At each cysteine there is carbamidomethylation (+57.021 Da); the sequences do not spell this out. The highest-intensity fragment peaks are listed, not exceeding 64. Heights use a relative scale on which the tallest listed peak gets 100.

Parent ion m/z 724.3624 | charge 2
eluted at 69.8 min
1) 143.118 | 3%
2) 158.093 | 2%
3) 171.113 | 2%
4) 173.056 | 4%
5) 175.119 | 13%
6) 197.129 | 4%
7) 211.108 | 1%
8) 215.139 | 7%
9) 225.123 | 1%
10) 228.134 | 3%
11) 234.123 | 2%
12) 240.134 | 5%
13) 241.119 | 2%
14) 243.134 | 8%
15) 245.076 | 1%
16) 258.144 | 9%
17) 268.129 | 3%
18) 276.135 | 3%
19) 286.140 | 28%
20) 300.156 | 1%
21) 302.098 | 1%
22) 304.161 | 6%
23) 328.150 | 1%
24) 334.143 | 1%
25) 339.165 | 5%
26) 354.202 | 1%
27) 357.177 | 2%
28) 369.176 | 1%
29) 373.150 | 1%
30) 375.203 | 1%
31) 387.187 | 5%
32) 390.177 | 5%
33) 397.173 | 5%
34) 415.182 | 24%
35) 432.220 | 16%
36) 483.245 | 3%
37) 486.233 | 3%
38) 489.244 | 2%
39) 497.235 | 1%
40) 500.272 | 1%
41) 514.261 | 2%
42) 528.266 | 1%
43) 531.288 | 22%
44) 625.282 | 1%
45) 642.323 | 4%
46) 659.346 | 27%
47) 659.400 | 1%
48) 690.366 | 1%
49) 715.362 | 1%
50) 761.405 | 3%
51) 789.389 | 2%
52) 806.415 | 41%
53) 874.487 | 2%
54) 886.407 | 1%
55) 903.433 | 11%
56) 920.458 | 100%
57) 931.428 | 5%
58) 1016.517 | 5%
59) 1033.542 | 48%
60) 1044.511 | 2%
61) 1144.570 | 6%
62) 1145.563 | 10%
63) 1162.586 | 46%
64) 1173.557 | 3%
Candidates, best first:
#1 DGIEINFQVQER (near certain, 99%)
Formula: C62H98N18O22
Calculated mass: 1446.7103 Da
Precursor mass error: -0.0 ppm
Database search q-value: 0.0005
From protein: Titin (Ttn, A2ASS6)
Location: 3188-3199
Taxon: Mus musculus
Precursor neutral mass: 1446.710 Da
Order not shown by the fragments: D1-G2
Assigned peaks: internal GI-CO (143.118); y1-NH3 (158.093); internal GI (171.113); b2 (173.056); y1 (175.119); internal IE-CO (215.139); internal IE-H2O (225.123); internal IN (228.134); internal IE (243.134); a3 (258.144); b3-H2O (268.129); internal FQ (276.135); b3 (286.140); internal GIE (300.156); y2 (304.161); internal EIN-H2O (339.165); internal EIN (357.177); internal INF (375.203); a4 (387.187); internal NFQ (390.177); b4-H2O (397.173); b4 (415.182); y3 (432.220); internal NFQV (489.244); a5 (500.272); y4-NH3 (514.261); b5 (528.266); y4 (531.288); b6-NH3 (625.282); y5-NH3 (642.323); y5 (659.346); precursor-H2O^2+ (715.362); y6 (806.415); y7-NH3 (903.433); y7 (920.458); y8 (1033.542); b10 (1144.570); y9-NH3 (1145.563); y9 (1162.586)
Probably co-isolated: SVM(+15.99)LQIAATELEK (2+), giving b3 (334.143); y6 (690.366); y7 (761.405); y8 (874.487)

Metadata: The sample was obtained from Mus musculus. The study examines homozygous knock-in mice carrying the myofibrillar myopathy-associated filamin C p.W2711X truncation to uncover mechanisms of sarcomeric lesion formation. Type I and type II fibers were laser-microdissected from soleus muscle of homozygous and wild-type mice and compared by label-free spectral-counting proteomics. Sample details: material: soleus muscle fiber sarcoplasm, laser-microdissected; extract: tryptic digest. Protease for the digest: trypsin. Mass spectrometer used: Q Exactive.